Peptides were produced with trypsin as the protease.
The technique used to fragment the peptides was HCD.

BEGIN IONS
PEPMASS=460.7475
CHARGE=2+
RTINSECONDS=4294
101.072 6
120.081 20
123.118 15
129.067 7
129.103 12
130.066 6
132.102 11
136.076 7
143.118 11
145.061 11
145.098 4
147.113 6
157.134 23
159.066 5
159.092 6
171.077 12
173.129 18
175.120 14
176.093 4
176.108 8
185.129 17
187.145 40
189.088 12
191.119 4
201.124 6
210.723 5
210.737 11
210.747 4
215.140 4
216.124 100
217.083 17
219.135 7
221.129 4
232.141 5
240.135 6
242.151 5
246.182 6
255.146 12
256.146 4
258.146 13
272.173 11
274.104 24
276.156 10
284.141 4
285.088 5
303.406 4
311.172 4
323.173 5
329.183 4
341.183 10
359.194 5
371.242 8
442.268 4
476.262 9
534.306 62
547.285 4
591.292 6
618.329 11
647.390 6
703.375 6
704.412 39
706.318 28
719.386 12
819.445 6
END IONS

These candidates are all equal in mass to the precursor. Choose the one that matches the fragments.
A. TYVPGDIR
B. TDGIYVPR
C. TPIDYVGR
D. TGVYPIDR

The answer is TDGIYVPR, option B.

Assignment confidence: 99%
Peak annotations: 175.120 -> y1; 272.173 -> y2; 371.242 -> y3; 534.306 -> y4; 647.390 -> y5; 704.412 -> y6; 819.445 -> y7; 217.083 -> b2; 274.104 -> b3; 255.146 -> y2-NH3; 189.088 -> a2; 136.076 -> imm(Y)